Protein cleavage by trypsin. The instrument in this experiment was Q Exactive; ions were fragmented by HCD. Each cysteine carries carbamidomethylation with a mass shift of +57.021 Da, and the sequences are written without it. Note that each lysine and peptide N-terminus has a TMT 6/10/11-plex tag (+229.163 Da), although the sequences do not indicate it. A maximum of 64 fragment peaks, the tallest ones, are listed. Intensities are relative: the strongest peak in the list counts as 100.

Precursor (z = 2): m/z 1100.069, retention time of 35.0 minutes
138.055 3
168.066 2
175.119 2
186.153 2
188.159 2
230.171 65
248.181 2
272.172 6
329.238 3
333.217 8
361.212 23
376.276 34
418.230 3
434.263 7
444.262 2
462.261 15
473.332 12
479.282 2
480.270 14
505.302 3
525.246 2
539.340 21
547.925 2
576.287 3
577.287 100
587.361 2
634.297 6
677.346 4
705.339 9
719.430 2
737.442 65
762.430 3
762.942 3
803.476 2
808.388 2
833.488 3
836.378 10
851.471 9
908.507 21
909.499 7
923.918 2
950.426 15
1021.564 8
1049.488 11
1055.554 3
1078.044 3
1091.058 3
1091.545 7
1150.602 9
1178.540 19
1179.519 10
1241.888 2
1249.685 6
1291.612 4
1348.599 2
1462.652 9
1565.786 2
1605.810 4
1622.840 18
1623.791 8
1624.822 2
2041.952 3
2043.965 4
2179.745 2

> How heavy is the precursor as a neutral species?
First m/z − 1.00728, then × 2: 2198.123 Da.

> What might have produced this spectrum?
MTN(+0.98)GAMNVEIGNPTYK, probability 0.99

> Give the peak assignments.
y1 376.276, y2 539.340, y4 737.442, y5 851.471, y6 908.507, y9 1249.685, y13 1622.840, b1 361.212, b2 462.261, b3 577.287, b4 634.297, b5 705.339, b6 836.378, b7 950.426, b8 1049.488, b9 1178.540, b10 1291.612, y4-H2O 719.430, y5-H2O 833.488, y13-NH3 1605.810, a1 333.217, a2 434.263, a5 677.346, a6 808.388, prec-H2O^2 1091.058, prec-NH3^2 1091.545, whole tag 230.171

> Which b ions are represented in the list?
b1, b2, b3, b4, b5, b6, b7, b8, b9 and b10.

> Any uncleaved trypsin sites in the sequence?
Missed sites: 0.

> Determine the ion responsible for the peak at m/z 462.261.
The peak at m/z 462.261 belongs to b2, i.e. the first 2 residues (MT), charge 1+.

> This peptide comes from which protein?
Prolow-density lipoprotein receptor-related protein 1 (LRP1, Q07954), residues 4459 to 4474.